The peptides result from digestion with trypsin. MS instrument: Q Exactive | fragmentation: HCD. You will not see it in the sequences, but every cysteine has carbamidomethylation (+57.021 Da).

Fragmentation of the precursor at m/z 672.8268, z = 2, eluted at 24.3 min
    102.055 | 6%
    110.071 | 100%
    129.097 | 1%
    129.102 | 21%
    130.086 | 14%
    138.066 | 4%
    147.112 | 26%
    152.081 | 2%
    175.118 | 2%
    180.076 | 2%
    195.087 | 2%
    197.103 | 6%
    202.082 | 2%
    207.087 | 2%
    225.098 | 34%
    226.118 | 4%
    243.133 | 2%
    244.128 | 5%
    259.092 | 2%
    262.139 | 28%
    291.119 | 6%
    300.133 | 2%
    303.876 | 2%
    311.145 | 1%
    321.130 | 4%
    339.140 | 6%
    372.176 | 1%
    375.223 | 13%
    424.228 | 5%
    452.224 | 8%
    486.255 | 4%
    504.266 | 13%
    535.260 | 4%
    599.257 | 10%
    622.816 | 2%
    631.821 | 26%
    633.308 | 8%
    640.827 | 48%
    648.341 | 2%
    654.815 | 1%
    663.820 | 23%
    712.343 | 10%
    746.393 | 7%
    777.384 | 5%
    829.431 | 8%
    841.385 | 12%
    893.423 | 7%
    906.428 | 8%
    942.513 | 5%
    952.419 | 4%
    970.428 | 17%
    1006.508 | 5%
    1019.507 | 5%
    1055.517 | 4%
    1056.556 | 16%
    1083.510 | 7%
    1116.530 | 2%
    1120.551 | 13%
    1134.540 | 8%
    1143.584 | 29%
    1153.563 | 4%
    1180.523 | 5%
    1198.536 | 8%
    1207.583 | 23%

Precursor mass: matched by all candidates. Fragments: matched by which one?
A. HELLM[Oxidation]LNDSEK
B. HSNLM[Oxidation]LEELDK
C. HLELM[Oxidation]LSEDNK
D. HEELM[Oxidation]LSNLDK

Best fit: B
Ion matches (b and y): 4 for A, 20 for B, 3 for C and 7 for D.

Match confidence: near certain
Fragment assignments: 147.112 = y1; 262.139 = y2; 375.223 = y3; 504.266 = y4; 633.308 = y5; 746.393 = y6; 893.423 = y7; 1006.508 = y8; 1120.551 = y9; 1207.583 = y10; 225.098 = b2; 339.140 = b3; 452.224 = b4; 599.257 = b5; 300.133 = b5++; 712.343 = b6; 841.385 = b7; 970.428 = b8; 1083.510 = b9; 1198.536 = b10; 129.102 = y1-H2O; 130.086 = y1-NH3; 244.128 = y2-H2O; 486.255 = y4-H2O; 829.431 = y7-CH4SO; 942.513 = y8-CH4SO; 1056.556 = y9-CH4SO; 1143.584 = y10-CH4SO; 207.087 = b2-H2O; 321.130 = b3-H2O; 535.260 = b5-CH4SO; 648.341 = b6-CH4SO; 777.384 = b7-CH4SO; 906.428 = b8-CH4SO; 952.419 = b8-H2O; 1019.507 = b9-CH4SO; 1134.540 = b10-CH4SO; 1180.523 = b10-H2O; 197.103 = a2; 311.145 = a3; 424.228 = a4; 1055.517 = a9; 640.827 = prec-CH4SO++; 663.820 = prec-H2O++; 202.082 = internal-SN; 243.133 = internal-LE; 259.092 = internal-EE; 372.176 = internal-LEE; 102.055 = E immonium; 110.071 = H immonium